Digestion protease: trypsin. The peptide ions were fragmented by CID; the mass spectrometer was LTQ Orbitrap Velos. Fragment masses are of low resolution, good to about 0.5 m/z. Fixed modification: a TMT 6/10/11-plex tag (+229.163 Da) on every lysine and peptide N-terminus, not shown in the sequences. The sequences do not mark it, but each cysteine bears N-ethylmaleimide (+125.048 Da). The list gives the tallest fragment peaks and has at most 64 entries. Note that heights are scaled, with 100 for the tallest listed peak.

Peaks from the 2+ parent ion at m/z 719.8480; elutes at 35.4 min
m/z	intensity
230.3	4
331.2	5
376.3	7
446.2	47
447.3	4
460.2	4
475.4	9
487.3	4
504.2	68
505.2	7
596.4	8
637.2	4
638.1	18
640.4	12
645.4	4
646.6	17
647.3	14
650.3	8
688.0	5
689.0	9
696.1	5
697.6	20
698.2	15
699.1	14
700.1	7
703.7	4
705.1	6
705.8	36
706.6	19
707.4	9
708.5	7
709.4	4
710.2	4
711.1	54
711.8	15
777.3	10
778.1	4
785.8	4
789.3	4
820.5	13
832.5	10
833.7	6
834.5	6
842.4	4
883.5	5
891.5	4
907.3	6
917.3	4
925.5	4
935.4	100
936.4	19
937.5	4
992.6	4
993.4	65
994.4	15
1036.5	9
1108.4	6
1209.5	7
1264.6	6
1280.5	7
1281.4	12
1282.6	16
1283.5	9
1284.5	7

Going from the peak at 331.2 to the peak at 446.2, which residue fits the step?
The interval measures 115.0 and matches aspartate (D), residue mass 115.0.

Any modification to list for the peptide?
No, nothing to report.

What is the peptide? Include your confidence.
- TDGFGIDTCR, 99%

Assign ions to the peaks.
331.2 b1, 446.2 b2, 447.3 b2 isotope, 475.4 a3, 487.3 y3-17, 504.2 y3, 505.2 y3 isotope, 650.3 b4, 707.4 b5, 711.1 prec-18(2+), 789.3 y6, 820.5 b6, 935.4 b7, 936.4 y7, 937.5 y7 isotope, 993.4 y8, 994.4 y8 isotope, 1036.5 b8, 1108.4 y9, 1264.6 b9

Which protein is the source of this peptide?
Calpain small subunit 1 (Capns1, O88456), residues 136 to 145.